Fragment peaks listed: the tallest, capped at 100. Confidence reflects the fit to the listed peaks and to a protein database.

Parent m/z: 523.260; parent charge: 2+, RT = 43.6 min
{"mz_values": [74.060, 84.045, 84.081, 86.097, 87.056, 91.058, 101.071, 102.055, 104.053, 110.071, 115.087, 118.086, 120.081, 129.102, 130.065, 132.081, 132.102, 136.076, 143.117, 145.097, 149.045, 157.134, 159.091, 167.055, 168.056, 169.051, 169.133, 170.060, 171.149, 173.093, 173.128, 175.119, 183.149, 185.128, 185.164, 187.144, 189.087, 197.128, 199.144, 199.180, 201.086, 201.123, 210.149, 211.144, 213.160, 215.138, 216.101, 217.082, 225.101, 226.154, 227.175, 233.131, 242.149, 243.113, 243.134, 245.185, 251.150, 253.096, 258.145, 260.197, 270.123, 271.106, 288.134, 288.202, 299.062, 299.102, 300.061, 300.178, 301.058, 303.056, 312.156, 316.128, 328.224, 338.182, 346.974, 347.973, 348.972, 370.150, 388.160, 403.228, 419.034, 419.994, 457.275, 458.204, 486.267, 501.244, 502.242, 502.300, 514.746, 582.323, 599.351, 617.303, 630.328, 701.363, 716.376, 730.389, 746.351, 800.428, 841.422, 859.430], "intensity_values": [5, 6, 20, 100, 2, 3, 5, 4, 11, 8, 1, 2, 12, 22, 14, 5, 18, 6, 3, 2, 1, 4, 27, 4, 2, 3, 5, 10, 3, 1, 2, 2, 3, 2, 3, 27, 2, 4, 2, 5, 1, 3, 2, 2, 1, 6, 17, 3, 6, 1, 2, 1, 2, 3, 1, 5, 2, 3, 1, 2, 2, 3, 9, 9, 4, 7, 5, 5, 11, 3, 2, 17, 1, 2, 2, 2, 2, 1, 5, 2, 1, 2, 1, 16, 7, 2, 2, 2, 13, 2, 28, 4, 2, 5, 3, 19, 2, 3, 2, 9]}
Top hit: WEMPVDRL
Probability: 0.99
Alternative assignments: nothing close
Chemical formula: C47H72N12O13S; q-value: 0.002; Order not fixed by the main ion series: none
Peak labels: 132.10 is y1+ | 288.20 is y2+ | 403.23 is y3+ | 502.30 is y4+ | 599.35 is y5+ | 300.18 is y5++ | 730.39 is y6+ | 859.43 is y7+ | 316.13 is b2+ | 582.32 is y5-NH3+ | 841.42 is y7-H2O+ | 288.13 is a2+ | 514.75 is prec-NH3++ | 169.13 is int(PV-CO) | 197.13 is int(PV) | 312.16 is int(PVD) | 84.05 is imm(E-H2O) | 86.10 is imm(L/I) | 102.06 is imm(E) | 104.05 is imm(M) | 159.09 is imm(W)

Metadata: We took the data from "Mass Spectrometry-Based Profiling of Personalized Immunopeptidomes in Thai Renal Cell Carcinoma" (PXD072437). Derived from Homo sapiens. Tissue pulverised and lysed; HLA class I complexes immunopurified with W6/32 antibody on Protein G; peptides eluted in 10% acetic acid; offline RP-HPLC into 11 pooled fractions; nano LC-MS/MS on Q Exactive, label-free. The sample: material: kidney tumour tissue; clinical group: renal cell carcinoma; extract: HLA class I immunopeptides (W6/32 immunoprecipitation); fraction: 6. Undigested sample; no protease applied. Data acquired on Q Exactive HF.